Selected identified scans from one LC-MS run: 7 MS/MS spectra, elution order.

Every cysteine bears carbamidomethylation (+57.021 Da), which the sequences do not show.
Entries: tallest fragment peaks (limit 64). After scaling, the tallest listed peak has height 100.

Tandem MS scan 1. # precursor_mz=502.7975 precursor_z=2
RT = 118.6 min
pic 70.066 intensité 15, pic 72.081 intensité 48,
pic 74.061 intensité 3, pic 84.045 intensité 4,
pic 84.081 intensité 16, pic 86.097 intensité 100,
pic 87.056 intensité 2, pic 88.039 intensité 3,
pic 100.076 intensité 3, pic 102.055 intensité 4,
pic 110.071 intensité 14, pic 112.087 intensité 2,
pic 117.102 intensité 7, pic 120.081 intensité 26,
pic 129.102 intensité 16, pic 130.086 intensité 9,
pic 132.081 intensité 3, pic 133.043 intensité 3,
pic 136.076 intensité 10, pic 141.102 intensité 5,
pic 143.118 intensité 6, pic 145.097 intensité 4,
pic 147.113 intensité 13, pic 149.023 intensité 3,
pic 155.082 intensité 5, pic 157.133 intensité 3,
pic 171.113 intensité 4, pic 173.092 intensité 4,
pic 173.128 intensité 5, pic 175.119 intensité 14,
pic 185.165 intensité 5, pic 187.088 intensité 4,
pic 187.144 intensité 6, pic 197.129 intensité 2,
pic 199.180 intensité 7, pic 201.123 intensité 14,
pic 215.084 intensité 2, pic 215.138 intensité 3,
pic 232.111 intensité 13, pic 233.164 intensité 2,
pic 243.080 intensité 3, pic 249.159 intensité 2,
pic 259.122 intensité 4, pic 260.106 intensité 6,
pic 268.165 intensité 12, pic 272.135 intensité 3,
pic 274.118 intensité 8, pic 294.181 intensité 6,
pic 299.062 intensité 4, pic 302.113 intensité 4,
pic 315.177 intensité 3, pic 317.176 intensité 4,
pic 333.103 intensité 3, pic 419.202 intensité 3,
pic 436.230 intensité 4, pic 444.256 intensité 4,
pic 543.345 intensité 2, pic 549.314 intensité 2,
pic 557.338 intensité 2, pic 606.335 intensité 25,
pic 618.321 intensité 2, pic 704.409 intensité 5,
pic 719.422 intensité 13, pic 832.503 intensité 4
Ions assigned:
  175.119 y1 +R
  436.230 y3 +FN
  549.314 y4 +I
  606.335 y5 +G
  719.422 y6 +L
  832.503 y7 +L
  173.092 b2 +AT
  272.135 y2-NH3
  419.202 y3-NH3
  155.082 b2-H2O
  268.165 b3-H2O
  145.097 a2
  143.118 internal LG-CO
  171.113 internal LG
  187.144 internal TL-CO
  197.129 internal TL-H2O
  215.138 internal TL
  74.061 immonium T
  86.097 immonium L/I
  87.056 immonium N
  112.087 immonium R-NH3
  120.081 immonium F
ID: ATLLGIFNR
Conf.: 99%

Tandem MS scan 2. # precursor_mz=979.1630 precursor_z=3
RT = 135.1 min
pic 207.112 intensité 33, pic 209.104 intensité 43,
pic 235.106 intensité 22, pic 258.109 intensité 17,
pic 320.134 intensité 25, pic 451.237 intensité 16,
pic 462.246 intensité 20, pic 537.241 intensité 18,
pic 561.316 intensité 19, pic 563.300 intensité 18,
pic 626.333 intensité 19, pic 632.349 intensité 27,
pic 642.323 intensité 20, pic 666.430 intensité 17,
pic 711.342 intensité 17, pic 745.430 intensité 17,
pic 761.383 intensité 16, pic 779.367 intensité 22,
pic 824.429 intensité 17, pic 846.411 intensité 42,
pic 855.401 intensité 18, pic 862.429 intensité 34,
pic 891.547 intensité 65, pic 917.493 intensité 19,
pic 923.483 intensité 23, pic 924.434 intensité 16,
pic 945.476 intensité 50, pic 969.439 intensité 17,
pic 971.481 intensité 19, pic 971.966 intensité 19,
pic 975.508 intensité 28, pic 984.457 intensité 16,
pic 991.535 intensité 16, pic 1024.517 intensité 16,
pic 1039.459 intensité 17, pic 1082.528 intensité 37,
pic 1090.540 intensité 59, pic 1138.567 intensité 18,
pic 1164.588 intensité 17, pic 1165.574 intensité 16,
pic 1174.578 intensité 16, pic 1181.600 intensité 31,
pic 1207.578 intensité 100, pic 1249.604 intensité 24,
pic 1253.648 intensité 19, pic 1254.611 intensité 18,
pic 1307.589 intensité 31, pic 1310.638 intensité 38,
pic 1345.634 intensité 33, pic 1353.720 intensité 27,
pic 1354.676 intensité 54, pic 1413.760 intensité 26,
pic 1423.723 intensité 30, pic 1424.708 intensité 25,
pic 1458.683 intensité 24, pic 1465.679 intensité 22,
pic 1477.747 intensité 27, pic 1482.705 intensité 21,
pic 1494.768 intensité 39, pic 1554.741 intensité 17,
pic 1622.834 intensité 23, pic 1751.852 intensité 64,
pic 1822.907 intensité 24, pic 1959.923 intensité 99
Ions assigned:
  666.430 y6
  891.547 y8 +PQ
  1353.720 y12
  923.483 y16++
  235.106 b2 +AY
  862.429 b8
  975.508 b9 +I
  1090.540 b10 +D
  971.966 y17-H2O++
  1423.723 y25-H2O++
  1465.679 b13-H2O
  207.112 a2
  258.109 internal GEA
  462.246 internal PQHV
  561.316 internal PQHVV
  632.349 internal PQHVVA
ID: AYGEAIKEIDYETVTTMEPQHVVAIK
Conf.: 90%

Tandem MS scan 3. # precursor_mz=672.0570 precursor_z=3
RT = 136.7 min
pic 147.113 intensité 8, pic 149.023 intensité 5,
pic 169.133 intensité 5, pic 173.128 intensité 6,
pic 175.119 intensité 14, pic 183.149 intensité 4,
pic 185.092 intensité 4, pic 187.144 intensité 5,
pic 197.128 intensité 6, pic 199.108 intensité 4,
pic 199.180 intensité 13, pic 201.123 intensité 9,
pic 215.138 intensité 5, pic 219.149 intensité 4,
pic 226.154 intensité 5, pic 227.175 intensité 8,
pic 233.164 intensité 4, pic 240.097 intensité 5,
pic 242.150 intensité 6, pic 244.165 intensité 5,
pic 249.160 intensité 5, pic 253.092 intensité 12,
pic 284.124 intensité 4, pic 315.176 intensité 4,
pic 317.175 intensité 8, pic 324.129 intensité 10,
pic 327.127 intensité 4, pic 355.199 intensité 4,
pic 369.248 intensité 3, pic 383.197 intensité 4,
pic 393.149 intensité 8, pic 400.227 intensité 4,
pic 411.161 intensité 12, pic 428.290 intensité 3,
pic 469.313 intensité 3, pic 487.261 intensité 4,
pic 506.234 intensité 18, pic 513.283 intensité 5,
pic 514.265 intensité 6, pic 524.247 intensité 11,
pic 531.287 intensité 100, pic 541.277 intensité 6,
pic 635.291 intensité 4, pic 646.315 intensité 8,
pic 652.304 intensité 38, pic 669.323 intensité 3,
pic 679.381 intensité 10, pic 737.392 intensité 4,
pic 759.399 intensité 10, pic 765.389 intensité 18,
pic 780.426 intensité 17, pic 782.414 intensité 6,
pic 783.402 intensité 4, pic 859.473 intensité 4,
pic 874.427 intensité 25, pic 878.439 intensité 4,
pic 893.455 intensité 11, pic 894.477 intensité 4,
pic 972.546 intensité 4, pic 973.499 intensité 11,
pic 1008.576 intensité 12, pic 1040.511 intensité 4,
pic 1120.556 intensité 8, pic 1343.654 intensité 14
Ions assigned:
  147.113 y1 +K
  679.381 y6
  780.426 y7 +T
  227.175 b2 +II
  1008.576 b10
  765.389 y15-NH3++
  199.180 a2
ID: IILKPSPDSGLLTGFNTLK
Conf.: 90%

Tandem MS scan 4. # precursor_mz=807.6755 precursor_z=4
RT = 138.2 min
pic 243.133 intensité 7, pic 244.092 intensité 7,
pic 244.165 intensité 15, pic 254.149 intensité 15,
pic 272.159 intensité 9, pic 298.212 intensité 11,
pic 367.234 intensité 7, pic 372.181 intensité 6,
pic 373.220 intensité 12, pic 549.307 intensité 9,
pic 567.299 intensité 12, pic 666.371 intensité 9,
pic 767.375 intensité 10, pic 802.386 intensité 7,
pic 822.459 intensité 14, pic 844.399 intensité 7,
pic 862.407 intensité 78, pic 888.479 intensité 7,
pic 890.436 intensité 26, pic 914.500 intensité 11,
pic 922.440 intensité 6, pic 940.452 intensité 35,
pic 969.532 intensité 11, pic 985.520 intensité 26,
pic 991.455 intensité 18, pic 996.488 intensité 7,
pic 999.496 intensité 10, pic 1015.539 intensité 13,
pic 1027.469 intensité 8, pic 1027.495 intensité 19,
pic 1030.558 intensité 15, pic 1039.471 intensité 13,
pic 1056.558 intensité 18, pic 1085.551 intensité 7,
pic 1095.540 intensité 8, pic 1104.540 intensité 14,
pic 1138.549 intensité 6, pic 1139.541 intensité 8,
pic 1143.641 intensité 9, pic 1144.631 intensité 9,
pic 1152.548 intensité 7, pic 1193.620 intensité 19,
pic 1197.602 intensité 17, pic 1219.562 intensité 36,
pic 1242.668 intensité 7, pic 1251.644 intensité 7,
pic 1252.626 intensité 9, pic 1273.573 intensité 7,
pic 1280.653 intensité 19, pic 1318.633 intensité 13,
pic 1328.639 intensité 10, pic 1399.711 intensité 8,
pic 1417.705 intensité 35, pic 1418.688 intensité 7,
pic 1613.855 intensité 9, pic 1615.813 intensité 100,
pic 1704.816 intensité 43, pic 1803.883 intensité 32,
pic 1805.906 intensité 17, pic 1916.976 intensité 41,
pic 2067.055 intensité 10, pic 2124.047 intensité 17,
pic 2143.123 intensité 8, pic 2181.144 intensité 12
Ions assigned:
  373.220 y3 +PTR
  567.299 y5 +GH
  666.371 y6 +V
  822.459 y8 +GV
  985.520 y9 +Y
  1056.558 y10 +A
  1193.620 y11 +H
  1280.653 y12 +S
  1417.705 y13 +H
  802.386 y15++ +AD
  1704.816 y16 +T
  1803.883 y17 +V
  1916.976 y18 +L
  1015.539 y19++ +L
  2143.123 y20 +L
  272.159 b3 +ALS
  1085.551 b10
  1399.711 y13-H2O
  844.399 y16-NH3++
  254.149 b3-H2O
  367.234 b4-H2O
  244.165 a3
ID: ALSLVDQQETLLLVTADHSHAYGVVGHPTR
Conf.: 99%

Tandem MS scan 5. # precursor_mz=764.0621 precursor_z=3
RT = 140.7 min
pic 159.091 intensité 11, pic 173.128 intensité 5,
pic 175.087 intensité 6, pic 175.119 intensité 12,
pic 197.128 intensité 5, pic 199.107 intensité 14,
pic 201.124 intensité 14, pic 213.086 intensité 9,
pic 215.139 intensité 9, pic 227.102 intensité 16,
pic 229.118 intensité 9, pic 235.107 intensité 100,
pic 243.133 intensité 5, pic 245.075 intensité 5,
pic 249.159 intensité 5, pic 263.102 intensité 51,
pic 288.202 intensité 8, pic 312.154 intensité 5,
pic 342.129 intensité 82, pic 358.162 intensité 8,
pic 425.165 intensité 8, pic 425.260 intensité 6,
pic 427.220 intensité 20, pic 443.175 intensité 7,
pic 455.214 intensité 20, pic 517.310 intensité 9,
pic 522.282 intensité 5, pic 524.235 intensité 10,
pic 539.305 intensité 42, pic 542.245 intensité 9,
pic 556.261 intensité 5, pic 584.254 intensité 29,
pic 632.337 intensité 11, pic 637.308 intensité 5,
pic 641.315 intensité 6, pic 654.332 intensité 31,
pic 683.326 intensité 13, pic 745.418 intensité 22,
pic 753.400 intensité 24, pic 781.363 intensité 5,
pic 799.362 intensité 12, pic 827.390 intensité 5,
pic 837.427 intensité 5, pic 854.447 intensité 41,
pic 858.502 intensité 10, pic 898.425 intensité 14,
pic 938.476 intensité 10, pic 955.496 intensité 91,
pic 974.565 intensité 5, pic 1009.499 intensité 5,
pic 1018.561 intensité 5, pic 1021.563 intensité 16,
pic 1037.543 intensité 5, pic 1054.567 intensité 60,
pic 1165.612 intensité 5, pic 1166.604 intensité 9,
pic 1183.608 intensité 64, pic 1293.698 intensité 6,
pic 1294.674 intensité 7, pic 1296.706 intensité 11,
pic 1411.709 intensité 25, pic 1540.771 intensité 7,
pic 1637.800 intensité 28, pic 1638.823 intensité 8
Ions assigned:
  517.310 y4
  632.337 y5 +D
  745.418 y6 +L
  858.502 y7 +I
  1021.563 y8 +Y
  1293.698 y11 +GSQ
  197.128 b2 +VP
  312.154 b3 +D
  542.245 b5 +ET
  641.315 b6 +V
  827.390 b7 +W
  898.425 b8 +A
  524.235 b5-H2O
  159.091 immonium W
ID: VPDETVWAVGSQYILDNQKK
Conf.: 90%

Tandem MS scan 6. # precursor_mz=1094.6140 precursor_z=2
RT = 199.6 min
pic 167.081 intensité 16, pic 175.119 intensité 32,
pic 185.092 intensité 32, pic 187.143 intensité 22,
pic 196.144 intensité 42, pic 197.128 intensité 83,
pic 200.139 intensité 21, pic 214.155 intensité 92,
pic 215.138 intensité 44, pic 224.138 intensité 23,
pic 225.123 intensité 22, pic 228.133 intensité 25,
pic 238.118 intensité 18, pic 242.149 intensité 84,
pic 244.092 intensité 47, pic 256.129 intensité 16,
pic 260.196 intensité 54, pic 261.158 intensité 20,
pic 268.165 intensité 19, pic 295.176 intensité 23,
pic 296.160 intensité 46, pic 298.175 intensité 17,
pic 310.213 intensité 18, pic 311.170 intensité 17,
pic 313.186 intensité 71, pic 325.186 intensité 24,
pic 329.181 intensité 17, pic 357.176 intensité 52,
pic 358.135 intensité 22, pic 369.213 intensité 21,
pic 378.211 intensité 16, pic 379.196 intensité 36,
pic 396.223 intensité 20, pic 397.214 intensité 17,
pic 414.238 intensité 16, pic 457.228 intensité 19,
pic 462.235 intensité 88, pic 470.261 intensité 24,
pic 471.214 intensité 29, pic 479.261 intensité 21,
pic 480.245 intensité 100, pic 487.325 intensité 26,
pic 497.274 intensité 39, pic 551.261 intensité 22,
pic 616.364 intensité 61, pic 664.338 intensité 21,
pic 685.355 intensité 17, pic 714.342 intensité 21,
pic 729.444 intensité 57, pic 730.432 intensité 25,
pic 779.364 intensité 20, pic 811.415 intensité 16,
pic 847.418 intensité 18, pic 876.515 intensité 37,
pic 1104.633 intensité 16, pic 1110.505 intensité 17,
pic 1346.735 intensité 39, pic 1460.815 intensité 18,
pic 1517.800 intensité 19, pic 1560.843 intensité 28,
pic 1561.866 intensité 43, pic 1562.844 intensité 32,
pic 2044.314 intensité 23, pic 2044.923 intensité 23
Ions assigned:
  260.196 y2 +LK
  487.325 y4 +NL
  616.364 y5 +E
  729.444 y6 +I
  876.515 y7 +F
  1346.735 y11
  1560.843 y13 +TI
  242.149 b2 +QL
  313.186 b3 +A
  414.238 b4 +T
  224.138 b2-H2O
  225.123 b2-NH3
  295.176 b3-H2O
  296.160 b3-NH3
  396.223 b4-H2O
  397.214 b4-NH3
  497.274 b5-H2O
  214.155 a2
  311.170 internal TIN-H2O
  329.181 internal TIN
  357.176 internal INE
  358.135 internal NEN
  470.261 internal IENL
ID: QLATTITINENLFIENLLK
Conf.: 99%

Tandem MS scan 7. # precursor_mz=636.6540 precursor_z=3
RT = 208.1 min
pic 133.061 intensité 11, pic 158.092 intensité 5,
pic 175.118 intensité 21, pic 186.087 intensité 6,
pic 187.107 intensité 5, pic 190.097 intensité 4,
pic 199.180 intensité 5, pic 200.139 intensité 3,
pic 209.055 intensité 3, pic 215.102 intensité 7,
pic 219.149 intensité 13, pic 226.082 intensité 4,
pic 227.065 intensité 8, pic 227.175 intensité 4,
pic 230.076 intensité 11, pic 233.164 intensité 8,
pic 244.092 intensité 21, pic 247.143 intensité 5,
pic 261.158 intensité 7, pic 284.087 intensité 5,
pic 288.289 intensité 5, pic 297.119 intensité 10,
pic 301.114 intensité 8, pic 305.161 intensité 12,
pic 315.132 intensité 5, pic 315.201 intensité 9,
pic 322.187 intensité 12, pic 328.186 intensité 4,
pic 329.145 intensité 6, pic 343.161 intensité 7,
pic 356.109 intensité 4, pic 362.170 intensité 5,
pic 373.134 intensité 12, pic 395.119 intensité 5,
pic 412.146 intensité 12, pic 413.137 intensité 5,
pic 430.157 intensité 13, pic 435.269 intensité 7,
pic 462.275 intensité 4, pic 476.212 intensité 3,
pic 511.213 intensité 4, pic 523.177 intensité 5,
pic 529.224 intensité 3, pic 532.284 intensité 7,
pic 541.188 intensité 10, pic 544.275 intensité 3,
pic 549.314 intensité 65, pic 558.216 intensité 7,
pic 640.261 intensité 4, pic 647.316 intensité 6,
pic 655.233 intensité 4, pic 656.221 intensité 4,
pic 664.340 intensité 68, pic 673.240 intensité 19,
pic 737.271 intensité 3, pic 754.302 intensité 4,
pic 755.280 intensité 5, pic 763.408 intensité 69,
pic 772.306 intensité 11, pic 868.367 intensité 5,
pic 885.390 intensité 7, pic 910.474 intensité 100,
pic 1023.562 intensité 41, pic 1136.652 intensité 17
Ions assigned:
  175.118 y1 +R
  322.187 y2 +F
  435.269 y3 +I
  549.314 y4 +N
  664.340 y5 +D
  763.408 y6 +V
  910.474 y7 +F
  1023.562 y8 +L
  1136.652 y9 +L
  244.092 b2 +DQ
  373.134 b3 +E
  430.157 b4 +G
  558.216 b5 +Q
  673.240 b6 +D
  772.306 b7 +V
  885.390 b8 +L
  158.092 y1-NH3
  305.161 y2-NH3
  532.284 y4-NH3
  647.316 y5-NH3
  226.082 b2-H2O
  227.065 b2-NH3
  356.109 b3-NH3
  412.146 b4-H2O
  541.188 b5-NH3
  655.233 b6-H2O
  656.221 b6-NH3
  754.302 b7-H2O
  755.280 b7-NH3
  868.367 b8-NH3
  186.087 internal GQ
  187.107 internal DV-CO
  199.180 internal LL-CO
  215.102 internal DV
  219.149 internal FV-CO
  227.175 internal LL
  230.076 internal DN
  233.164 internal LF-CO
  247.143 internal FV
  261.158 internal LF
  297.119 internal QEG-H2O
  301.114 internal GQD
  315.132 internal QEG
  328.186 internal DVL
  329.145 internal VDN
  343.161 internal QDV
  362.170 internal FVD
  476.212 internal FVDN
ID: DQEGQDVLLFVDNIFR
Conf.: 98%

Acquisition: Taxonomy: Schistosoma mansoni. Sample conditions: material: male head; time: adult, 45 days after mouse infection; sex: male. The digestion used trypsin.